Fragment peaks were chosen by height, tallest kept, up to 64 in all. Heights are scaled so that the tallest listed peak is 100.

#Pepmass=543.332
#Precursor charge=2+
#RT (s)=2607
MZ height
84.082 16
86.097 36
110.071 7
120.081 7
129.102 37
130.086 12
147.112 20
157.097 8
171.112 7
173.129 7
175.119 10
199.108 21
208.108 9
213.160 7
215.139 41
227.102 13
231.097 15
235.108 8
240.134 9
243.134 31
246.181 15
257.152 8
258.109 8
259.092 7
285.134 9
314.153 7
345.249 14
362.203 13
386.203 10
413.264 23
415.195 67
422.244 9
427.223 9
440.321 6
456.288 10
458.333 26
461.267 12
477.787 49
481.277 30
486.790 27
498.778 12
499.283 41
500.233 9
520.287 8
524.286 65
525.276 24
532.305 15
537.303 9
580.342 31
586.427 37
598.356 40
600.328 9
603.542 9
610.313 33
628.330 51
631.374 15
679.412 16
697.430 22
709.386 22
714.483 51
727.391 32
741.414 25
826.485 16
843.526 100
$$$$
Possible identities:
#1 IEEQKIVVK - almost certain, 99%
Chemical formula: C49H88N12O15
Calculated monoisotopic mass: 1084.6492 Da
Matched intensity: 56%
Bond coverage: 8 of 8
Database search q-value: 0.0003
Measured neutral mass: 1084.649 Da
Peptide ends: one end was not made by the enzyme
Order taken from the database: none
Fragment annotation: 843.526: y7, 714.483: y6, 628.330: b5, 477.787: y8-H2O++, 499.283: EQKI internal, 215.139: a2, 586.427: y5, 129.102: y1-H2O, 86.097: imm(L/I), 610.313: b5-H2O, 243.134: b2, 486.790: y8++, 458.333: y4, 741.414: b6, 413.264: y7-H2O++, 147.112: y1, 84.082: imm(K-NH3), 246.181: y2, 231.097: EE-CO internal, 345.249: y3, 362.203: b6-H2O++, 130.086: y1-NH3, 461.267: b8-H2O++, 386.203: EQK internal, 500.233: b4, 258.109: EQ internal, 259.092: EE internal, 213.160: IV internal, 440.321: y4-H2O

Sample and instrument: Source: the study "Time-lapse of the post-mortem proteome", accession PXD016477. Taxon: Mus musculus. Sample conditions: strain: CBB6F1; material: mandible (dentary); genotype: wild type; treatment: post-mortem at 21 °C; time: 24 h post-mortem. The proteins had been digested by trypsin. MS instrument: Q Exactive.